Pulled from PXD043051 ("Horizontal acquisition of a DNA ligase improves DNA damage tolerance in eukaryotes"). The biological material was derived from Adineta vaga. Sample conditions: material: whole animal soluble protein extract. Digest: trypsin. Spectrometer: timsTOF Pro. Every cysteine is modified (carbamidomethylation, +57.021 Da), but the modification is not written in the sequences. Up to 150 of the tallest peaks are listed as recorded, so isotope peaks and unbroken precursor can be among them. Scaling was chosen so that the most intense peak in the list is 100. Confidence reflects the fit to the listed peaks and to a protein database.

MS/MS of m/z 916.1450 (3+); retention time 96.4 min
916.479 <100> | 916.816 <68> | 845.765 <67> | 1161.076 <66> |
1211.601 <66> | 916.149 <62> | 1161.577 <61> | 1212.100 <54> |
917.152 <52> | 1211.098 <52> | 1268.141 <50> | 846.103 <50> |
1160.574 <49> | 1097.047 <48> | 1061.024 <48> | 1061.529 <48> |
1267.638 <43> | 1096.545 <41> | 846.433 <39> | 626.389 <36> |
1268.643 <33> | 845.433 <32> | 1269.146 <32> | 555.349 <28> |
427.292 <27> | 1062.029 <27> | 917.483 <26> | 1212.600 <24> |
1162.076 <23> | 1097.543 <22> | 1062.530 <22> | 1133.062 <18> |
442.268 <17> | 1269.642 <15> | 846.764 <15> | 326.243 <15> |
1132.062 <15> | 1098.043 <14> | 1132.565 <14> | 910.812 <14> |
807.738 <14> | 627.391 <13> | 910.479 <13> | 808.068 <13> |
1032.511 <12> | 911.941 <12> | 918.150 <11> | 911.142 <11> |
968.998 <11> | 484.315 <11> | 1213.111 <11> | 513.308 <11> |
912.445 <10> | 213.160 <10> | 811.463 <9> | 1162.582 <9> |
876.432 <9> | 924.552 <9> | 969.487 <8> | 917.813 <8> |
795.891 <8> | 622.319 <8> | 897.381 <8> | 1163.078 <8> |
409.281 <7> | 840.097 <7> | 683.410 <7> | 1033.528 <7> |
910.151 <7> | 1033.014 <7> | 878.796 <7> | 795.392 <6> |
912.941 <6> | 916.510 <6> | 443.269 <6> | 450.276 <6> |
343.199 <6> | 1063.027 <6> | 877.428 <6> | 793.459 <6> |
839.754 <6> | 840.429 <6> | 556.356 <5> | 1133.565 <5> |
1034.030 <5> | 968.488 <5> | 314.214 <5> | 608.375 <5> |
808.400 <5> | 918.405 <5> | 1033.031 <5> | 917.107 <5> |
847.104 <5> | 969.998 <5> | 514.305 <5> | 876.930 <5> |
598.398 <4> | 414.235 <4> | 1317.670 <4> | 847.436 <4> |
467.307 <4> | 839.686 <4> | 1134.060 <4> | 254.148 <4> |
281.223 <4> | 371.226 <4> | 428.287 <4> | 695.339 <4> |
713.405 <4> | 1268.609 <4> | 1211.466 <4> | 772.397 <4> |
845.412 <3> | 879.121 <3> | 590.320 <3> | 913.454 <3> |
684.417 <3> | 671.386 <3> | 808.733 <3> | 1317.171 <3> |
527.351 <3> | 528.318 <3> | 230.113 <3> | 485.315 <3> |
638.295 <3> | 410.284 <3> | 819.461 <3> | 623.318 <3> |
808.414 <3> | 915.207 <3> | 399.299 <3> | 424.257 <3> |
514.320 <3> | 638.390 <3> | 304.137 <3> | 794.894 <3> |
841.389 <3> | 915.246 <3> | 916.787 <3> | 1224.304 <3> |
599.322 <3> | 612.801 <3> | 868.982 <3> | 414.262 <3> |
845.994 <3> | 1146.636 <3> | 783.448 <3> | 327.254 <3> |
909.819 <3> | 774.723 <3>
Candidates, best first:
1) IVITGAAGQIAYSLIHQICN[+0.9840]GDVFGK (near certain)
PTMs: deamidation on N20 | Mass error: -1.0 ppm | Bond coverage: 17 of 25 | Observed mass: 2745.413 Da
Fragment assignments: 213.16 b2 | 230.11 int. TGA | 326.24 b3 | 343.20 int. ITGA | 399.30 a4 | 409.28 b4-H2O | 410.28 b4-H2O M+1 | 427.29 b4 | 450.28 y4 | 484.32 b5 | 485.32 b5 M+1 | 555.35 b6 | 556.36 b6 M+1 | 608.38 b7-H2O | 622.32 y6 | 623.32 y6 M+1 | 626.39 b7 | 627.39 b7 M+1 | 638.30 y11(2+) | 683.41 b8 | 684.42 b8 M+1 | 793.46 b9-H2O | 794.89 y14(2+) | 807.74 y23(3+) | 808.07 y23(3+) M+1 | 808.40 y23(3+) M+2 | 808.73 y23(3+) M+3 | 811.46 b9 | 845.43 y24(3+) | 845.77 y24(3+) M+1 | 846.10 y24(3+) M+2 | 846.43 y24(3+) M+3 | 868.98 b17(2+) | 876.43 y15(2+) | 876.93 y15(2+) M+1 | 877.43 y15(2+) M+2 | 897.38 y8 | 910.15 p-H2O(3+) | 910.48 p-H2O(3+) M+1 | 910.81 p-H2O(3+) M+2 | 911.14 p-H2O(3+) M+3 | 911.94 y16(2+) | 912.45 y16(2+) M+1 | 912.94 y16(2+) M+2 | 916.15 p(3+) | 916.48 p(3+) M+1 | 916.82 p(3+) M+2 | 917.15 p(3+) M+3 | 924.55 b10 | 968.49 y17(2+) | 969.00 y17(2+) M+1 | 1032.51 y18(2+) | 1033.01 y18(2+) M+1 | 1061.02 y19(2+) | 1061.53 y19(2+) M+1 | 1062.03 y19(2+) M+2 | 1062.53 y19(2+) M+3 | 1096.55 y20(2+) | 1097.05 y20(2+) M+1 | 1097.54 y20(2+) M+2 | 1098.04 y20(2+) M+3 | 1132.06 y21(2+) | 1132.57 y21(2+) M+1 | 1133.06 y21(2+) M+2 | 1133.57 y21(2+) M+3 | 1160.57 y22(2+) | 1161.08 y22(2+) M+1 | 1161.58 y22(2+) M+2 | 1162.08 y22(2+) M+3 | 1211.10 y23(2+) | 1211.60 y23(2+) M+1 | 1212.10 y23(2+) M+2 | 1212.60 y23(2+) M+3 | 1267.64 y24(2+) | 1268.14 y24(2+) M+1 | 1268.64 y24(2+) M+2 | 1269.15 y24(2+) M+3 | 1317.17 y25(2+) | 1317.67 y25(2+) M+1